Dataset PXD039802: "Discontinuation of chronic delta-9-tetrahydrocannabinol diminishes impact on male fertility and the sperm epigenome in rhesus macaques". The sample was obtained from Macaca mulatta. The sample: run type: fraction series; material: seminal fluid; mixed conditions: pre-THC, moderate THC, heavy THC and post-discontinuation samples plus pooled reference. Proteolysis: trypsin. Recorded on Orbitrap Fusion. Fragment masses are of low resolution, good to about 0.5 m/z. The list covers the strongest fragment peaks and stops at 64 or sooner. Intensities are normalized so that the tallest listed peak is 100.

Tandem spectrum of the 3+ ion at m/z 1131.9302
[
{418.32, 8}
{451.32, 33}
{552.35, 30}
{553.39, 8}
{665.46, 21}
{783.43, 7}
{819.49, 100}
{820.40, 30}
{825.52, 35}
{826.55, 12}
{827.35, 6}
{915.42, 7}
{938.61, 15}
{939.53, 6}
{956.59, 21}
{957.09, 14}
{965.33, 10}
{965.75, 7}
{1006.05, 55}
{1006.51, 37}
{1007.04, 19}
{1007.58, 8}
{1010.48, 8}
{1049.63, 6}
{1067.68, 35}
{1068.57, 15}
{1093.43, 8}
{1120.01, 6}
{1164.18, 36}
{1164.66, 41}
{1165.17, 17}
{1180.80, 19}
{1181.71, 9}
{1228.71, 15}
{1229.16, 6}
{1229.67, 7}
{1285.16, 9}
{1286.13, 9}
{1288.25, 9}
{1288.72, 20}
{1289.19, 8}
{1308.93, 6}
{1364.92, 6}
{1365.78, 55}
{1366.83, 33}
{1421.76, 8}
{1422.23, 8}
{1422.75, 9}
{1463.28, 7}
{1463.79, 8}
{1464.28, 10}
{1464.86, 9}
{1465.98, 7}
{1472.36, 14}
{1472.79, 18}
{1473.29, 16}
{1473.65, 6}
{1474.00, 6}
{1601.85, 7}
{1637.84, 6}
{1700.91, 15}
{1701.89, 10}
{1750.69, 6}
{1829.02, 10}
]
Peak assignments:
451.32 y1
552.35 y2
665.46 y3
825.52 y4
938.61 y5
1067.68 y6
1180.80 y7
1308.93 y8
1365.78 y9
1464.86 y10
783.43 y11++
1288.25 y20++
418.32 b1
819.49 b4
1228.71 b8
1472.79 b10
1601.85 b11
1700.91 b12
1829.02 b13
965.33 b14++
1164.18 b18++
1285.16 b20++
1421.76 b22++
1472.36 b23++
1049.63 y6-H2O
956.59 b14-H2O++
1006.05 b15-H2O++
1463.28 b23-H2O++
553.39 y2 isotope
820.40 b4 isotope
826.55 y4 isotope
939.53 y5 isotope
1068.57 y6 isotope
1181.71 y7 isotope
1366.83 y9 isotope
1465.98 y10 isotope
1701.89 b12 isotope
Peptide candidates:
#1 [+304.2071]-IQC[+57.0215]LPPSQDEEVQTVGQIELC[+57.0215]LTK[+304.2071]	very high, 99%
PTMs: a TMTpro tag on the N-terminus, carbamidomethylation on C3, carbamidomethylation on C21 and a TMTpro tag on K24
Elemental formula: C134[13C]14H247N33[15N]4O48S2
Calculated monoisotopic mass: 3392.7817 Da
Share of listed intensity explained: 71%
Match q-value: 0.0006
Organism: Macaca mulatta
Measured neutral mass: 3392.769 Da